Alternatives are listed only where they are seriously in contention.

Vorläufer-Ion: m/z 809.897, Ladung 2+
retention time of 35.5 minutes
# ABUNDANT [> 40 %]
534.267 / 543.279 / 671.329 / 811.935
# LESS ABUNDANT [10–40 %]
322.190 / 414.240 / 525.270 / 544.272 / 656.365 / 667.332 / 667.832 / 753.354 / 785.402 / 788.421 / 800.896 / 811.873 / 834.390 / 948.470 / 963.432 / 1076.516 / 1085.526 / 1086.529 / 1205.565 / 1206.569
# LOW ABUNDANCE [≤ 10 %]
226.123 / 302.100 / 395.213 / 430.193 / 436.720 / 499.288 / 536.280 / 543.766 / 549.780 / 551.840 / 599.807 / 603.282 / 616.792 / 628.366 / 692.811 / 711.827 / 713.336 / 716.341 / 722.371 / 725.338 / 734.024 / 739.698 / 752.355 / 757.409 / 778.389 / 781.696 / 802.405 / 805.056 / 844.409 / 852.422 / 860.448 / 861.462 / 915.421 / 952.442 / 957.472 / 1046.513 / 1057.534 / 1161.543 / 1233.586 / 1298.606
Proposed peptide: LGDKEIEYHPDFR
ID confidence: 99%
Modifications: none
Molecular formula: C73H107N19O23
Theoretical neutral mass: 1617.7787 Da
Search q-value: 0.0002
Observed mass: 1617.779 Da
Order taken from the database: G2-D3, P10-D11, F12-R13
Assignments:
322.19: y2
414.24: b4
430.19: int(GDKE)
525.27: b5-H2O
534.27: y4
543.28: b5
603.28: y9²⁺
628.37: a6
656.37: b6
667.33: y10²⁺
671.33: y5
716.34: y11-NH3²⁺
753.35: y12²⁺
757.41: a7
785.40: b7
800.90: prec-H2O²⁺
834.39: y6
948.47: b8
963.43: y7
1057.53: a9
1076.52: y8
1085.53: b9
1086.53: b9 isotope
1205.57: y9
1206.57: y9 isotope

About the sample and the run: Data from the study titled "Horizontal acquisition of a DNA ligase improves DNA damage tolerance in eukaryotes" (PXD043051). Sample origin: Adineta vaga. Sample conditions: material: whole animal soluble protein extract. The sample was digested using trypsin. Note that the instrument was timsTOF Pro.